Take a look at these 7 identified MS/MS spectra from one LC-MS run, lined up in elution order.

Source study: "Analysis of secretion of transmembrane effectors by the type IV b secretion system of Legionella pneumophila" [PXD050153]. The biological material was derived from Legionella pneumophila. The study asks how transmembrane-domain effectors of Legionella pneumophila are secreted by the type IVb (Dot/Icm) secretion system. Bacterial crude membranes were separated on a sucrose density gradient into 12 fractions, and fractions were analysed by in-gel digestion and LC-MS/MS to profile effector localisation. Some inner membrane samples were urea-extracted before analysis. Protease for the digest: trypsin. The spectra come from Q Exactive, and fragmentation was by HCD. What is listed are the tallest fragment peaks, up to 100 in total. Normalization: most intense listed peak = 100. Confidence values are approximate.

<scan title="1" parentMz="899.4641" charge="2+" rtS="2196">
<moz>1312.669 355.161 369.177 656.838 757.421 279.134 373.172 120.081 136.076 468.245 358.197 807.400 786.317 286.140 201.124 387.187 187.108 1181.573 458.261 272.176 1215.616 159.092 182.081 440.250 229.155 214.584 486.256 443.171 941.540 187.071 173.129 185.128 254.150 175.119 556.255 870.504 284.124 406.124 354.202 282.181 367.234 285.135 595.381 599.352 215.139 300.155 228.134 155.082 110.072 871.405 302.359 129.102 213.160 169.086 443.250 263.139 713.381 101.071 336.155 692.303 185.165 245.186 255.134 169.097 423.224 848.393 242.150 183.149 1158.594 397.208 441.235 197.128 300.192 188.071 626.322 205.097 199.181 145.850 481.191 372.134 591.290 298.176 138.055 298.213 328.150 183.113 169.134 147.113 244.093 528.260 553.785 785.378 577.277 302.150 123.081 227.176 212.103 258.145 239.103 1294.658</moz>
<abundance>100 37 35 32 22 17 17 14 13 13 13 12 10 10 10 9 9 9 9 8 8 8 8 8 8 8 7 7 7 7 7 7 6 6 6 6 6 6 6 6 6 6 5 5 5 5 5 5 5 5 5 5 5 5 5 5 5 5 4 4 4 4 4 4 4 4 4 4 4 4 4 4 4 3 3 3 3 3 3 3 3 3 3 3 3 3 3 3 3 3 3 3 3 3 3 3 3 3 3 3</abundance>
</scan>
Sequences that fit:
1) ADVSLPGGC[+57.0215]AIGTRPVDL - 99%
Matched peaks: 443.250 is y4; 599.352 is y5; 757.421 is y7; 870.504 is y8; 941.540 is y9; 1158.594 is y11; 1215.616 is y12; 1312.669 is y13; 656.838 is y13^2+; 713.381 is y14^2+; 187.071 is b2; 286.140 is b3; 373.172 is b4; 486.256 is b5; 1294.658 is y13-H2O; 355.161 is b4-H2O; 468.245 is b5-H2O; 1181.573 is b13-H2O; 258.145 is a3; 458.261 is a5; 212.103 is internal-PGG; 242.150 is internal-AIG; 282.181 is internal-VSL-H2O; 298.176 is internal-SLP; 300.192 is internal-VSL; 372.134 is internal-PGGC[+57.0215]; 443.171 is internal-PGGC[+57.0215]A; 556.255 is internal-PGGC[+57.0215]AI

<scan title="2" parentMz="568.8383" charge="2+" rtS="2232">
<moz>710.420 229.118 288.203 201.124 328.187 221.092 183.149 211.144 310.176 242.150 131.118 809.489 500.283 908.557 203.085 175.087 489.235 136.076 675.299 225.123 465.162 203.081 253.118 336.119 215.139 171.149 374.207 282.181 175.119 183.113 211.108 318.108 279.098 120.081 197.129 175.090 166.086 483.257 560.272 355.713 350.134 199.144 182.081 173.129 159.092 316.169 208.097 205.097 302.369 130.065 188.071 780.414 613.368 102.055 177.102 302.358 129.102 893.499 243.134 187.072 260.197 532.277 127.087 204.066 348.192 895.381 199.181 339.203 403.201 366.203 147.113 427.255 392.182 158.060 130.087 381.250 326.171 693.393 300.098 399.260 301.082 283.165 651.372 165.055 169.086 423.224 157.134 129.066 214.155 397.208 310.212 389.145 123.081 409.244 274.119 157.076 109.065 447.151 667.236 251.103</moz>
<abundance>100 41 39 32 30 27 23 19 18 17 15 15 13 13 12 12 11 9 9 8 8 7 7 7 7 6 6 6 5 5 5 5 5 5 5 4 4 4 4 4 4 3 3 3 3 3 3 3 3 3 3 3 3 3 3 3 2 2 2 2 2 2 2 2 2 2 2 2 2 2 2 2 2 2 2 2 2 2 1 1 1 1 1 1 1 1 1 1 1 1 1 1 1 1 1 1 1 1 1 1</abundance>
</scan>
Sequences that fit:
1) Q[+0.9840]VVVPLPDIR - 98%
Matched peaks: 175.119 is y1; 288.203 is y2; 500.283 is y4; 613.368 is y5; 710.420 is y6; 355.713 is y6^2+; 809.489 is y7; 908.557 is y8; 229.118 is b2; 328.187 is b3; 427.255 is b4; 483.257 is y4-NH3; 693.393 is y6-NH3; 211.108 is b2-H2O; 310.176 is b3-H2O; 409.244 is b4-H2O; 102.055 is a1; 201.124 is a2; 399.260 is a4; 171.149 is internal-VV-CO; 183.149 is internal-PL-CO; 197.129 is internal-VP; 199.144 is internal-VV; 211.144 is internal-PL; 310.212 is internal-VPL; 326.171 is internal-LPD; 423.224 is internal-PLPD

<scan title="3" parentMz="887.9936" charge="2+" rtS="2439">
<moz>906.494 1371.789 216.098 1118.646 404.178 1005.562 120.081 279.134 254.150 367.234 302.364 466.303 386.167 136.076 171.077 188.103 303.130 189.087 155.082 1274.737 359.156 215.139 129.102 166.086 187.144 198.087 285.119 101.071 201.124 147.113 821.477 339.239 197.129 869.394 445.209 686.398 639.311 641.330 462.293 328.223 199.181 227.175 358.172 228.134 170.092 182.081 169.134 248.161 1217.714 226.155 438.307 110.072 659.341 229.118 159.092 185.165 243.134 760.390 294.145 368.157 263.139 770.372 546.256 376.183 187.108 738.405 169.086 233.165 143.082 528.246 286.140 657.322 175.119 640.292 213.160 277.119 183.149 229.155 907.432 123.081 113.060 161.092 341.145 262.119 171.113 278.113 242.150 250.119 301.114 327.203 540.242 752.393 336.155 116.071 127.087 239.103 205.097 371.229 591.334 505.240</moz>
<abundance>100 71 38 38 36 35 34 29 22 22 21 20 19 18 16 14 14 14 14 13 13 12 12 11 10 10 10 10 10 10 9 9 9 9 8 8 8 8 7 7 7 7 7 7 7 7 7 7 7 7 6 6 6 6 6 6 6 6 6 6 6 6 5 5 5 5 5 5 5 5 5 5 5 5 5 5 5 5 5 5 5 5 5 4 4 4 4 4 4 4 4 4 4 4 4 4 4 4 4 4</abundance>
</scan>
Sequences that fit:
1) STNTPGVIVPAFETITK - 90%
Matched peaks: 147.113 is y1; 248.161 is y2; 462.293 is y4; 591.334 is y5; 738.405 is y6; 906.494 is y8; 1005.562 is y9; 1118.646 is y10; 1217.714 is y11; 1274.737 is y12; 1371.789 is y13; 686.398 is y13^2+; 189.087 is b2; 303.130 is b3; 404.178 is b4; 657.322 is b7; 129.102 is y1-H2O; 171.077 is b2-H2O; 285.119 is b3-H2O; 386.167 is b4-H2O; 540.242 is b6-H2O; 639.311 is b7-H2O; 640.292 is b7-NH3; 752.393 is b8-H2O; 161.092 is a2; 376.183 is a4; 127.087 is internal-PG-CO; 155.082 is internal-PG; 169.134 is internal-VP-CO; 185.165 is internal-VI-CO; 187.144 is internal-TI-CO; 188.103 is internal-TN-CO; 197.129 is internal-VP; 198.087 is internal-TN-H2O; 213.160 is internal-VI; 215.139 is internal-TI; 216.098 is internal-TN; 254.150 is internal-PGV; 277.119 is internal-FE; 367.234 is internal-PGVI; 445.209 is internal-PAFE; 466.303 is internal-PGVIV; 546.256 is internal-PAFET; 659.341 is internal-PAFETI; 120.081 is F immonium

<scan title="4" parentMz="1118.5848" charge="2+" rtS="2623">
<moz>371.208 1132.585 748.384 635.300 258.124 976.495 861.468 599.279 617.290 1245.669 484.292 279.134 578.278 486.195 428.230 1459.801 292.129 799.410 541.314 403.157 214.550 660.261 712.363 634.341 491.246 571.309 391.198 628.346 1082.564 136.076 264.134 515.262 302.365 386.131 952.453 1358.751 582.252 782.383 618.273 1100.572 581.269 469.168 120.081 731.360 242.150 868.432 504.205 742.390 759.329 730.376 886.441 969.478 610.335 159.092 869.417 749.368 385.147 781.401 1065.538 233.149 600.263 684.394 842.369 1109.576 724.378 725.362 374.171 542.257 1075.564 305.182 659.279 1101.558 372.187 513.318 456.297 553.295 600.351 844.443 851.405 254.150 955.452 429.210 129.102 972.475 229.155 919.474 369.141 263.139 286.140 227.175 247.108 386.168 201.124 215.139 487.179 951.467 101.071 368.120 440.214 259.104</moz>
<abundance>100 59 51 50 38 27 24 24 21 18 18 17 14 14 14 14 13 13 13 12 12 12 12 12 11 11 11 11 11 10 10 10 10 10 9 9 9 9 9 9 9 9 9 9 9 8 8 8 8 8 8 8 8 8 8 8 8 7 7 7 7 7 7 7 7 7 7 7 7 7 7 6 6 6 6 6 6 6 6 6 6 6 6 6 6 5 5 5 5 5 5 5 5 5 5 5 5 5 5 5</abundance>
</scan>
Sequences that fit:
1) QYVGNDVTLIGVGGIDSLESAK at M+1 - 99%
Matched peaks: 305.182 is y3; 634.341 is y6; 749.368 is y7; 919.474 is y9; 976.495 is y10; 1075.564 is y11; 1132.585 is y12; 1245.669 is y13; 1358.751 is y14; 1459.801 is y15; 292.129 is b2; 391.198 is b3; 129.102 is y1-H2O; 201.124 is y2-NH3; 731.360 is y7-H2O; 844.443 is y8-H2O; 374.171 is b3-NH3; 659.279 is b6-H2O; 660.261 is b6-NH3; 759.329 is b7-NH3; 972.475 is b9-H2O; 101.071 is a1; 264.134 is a2; 1109.576 is prec-NH3^2+; 286.140 is internal-GID; 386.168 is internal-VGND; 136.076 is Y immonium

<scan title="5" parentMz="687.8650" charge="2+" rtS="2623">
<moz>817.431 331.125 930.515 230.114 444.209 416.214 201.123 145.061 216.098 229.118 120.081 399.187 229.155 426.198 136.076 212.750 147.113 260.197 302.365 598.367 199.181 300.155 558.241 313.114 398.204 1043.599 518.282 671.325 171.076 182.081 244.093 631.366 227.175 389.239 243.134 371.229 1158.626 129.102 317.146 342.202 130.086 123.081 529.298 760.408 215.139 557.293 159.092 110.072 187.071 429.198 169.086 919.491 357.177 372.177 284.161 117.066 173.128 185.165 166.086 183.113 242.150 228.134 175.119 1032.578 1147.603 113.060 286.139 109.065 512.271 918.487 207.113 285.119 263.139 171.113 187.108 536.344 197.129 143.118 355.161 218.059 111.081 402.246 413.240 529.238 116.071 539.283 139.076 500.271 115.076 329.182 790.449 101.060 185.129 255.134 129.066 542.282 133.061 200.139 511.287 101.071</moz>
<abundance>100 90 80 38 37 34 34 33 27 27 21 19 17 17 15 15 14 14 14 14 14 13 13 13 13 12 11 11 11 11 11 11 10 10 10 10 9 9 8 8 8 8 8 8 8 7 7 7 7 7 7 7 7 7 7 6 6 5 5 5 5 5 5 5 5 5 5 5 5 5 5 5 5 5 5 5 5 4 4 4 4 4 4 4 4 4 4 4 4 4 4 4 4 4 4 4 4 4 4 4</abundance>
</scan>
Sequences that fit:
1) SGADILGEIEEIK at M+1 - 99%
Matched peaks: 147.113 is y1; 260.197 is y2; 389.239 is y3; 518.282 is y4; 631.366 is y5; 760.408 is y6; 817.431 is y7; 930.515 is y8; 1043.599 is y9; 1158.626 is y10; 145.061 is b2; 216.098 is b3; 331.125 is b4; 444.209 is b5; 557.293 is b6; 129.102 is y1-H2O; 130.086 is y1-NH3; 371.229 is y3-H2O; 500.271 is y4-H2O; 313.114 is b4-H2O; 426.198 is b5-H2O; 539.283 is b6-H2O; 117.066 is a2; 416.214 is a5; 529.298 is a6; 101.071 is internal-GA-CO; 129.066 is internal-GA; 143.118 is internal-LG-CO; 171.113 is internal-LG; 187.071 is internal-AD; 199.181 is internal-IL-CO; 201.123 is internal-DI-CO; 215.139 is internal-EI-CO; 227.175 is internal-IL; 229.118 is internal-DI; 243.134 is internal-EI; 244.093 is internal-GAD; 300.155 is internal-ADI; 342.202 is internal-DIL; 357.177 is internal-GADI; 372.177 is internal-EIE; 413.240 is internal-ADIL; 429.198 is internal-GEIE

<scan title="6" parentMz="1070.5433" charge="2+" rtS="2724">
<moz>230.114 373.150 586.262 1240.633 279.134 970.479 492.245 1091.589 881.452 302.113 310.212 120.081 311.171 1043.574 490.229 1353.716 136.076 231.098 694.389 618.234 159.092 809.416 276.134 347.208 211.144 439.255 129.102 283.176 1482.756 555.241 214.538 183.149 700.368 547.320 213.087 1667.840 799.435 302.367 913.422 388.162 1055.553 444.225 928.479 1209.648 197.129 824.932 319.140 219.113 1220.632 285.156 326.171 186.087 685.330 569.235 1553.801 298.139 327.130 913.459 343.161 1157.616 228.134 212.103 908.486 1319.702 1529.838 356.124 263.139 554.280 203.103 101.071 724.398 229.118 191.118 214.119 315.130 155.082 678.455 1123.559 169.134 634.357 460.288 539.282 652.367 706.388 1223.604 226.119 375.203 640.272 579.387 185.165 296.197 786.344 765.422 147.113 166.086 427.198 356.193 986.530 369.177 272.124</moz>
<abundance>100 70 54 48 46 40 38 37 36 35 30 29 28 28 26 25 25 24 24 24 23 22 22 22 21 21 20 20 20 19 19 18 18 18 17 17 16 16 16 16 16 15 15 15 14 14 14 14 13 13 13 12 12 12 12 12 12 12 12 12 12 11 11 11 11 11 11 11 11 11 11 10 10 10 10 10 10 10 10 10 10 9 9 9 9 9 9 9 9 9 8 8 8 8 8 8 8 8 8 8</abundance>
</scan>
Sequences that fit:
1) WDAVNAELGQFVDFSANKK at M+1 - 90%
Matched peaks: 147.113 is y1; 460.288 is y4; 547.320 is y5; 694.389 is y6; 809.416 is y7; 908.486 is y8; 1055.553 is y9; 1240.633 is y11; 1353.716 is y12; 1482.756 is y13; 1553.801 is y14; 1667.840 is y15; 302.113 is b2; 373.150 is b3; 586.262 is b5; 786.344 is b7; 129.102 is y1-H2O; 1223.604 is y11-NH3; 569.235 is b5-NH3; 640.272 is b6-NH3; 285.156 is internal-AVN; 315.130 is internal-NAE; 356.193 is internal-AVNA; 375.203 is internal-QFV; 490.229 is internal-QFVD; 101.071 is Q immonium; 120.081 is F immonium; 159.092 is W immonium

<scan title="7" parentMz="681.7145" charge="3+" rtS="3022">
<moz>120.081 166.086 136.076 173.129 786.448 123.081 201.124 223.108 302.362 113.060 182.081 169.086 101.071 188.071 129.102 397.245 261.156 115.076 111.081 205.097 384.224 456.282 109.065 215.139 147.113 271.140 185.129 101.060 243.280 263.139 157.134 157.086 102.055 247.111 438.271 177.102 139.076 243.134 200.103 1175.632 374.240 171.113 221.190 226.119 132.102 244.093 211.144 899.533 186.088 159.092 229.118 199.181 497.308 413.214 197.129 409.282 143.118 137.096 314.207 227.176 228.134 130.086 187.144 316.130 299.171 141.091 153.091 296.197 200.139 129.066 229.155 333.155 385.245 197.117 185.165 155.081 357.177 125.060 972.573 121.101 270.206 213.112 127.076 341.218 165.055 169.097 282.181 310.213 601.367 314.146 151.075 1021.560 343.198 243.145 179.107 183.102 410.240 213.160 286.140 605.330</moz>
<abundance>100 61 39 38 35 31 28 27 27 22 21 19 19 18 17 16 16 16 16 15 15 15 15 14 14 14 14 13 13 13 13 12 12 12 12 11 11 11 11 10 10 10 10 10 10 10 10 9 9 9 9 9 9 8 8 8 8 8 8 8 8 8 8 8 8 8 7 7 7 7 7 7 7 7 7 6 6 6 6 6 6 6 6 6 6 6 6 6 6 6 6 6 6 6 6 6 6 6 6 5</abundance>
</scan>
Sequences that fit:
1) SLQFNQLIEALGQQVINK - 90%
Matched peaks: 147.113 is y1; 261.156 is y2; 374.240 is y3; 601.367 is y5; 786.448 is y7; 899.533 is y8; 201.124 is b2; 129.102 is y1-H2O; 130.086 is y1-NH3; 243.145 is y2-H2O; 456.282 is y4-NH3; 173.129 is a2; 299.171 is internal-LGQ; 314.146 is internal-GQQ; 341.218 is internal-QVI; 413.214 is internal-GQQV; 101.071 is Q immonium; 102.055 is E immonium; 120.081 is F immonium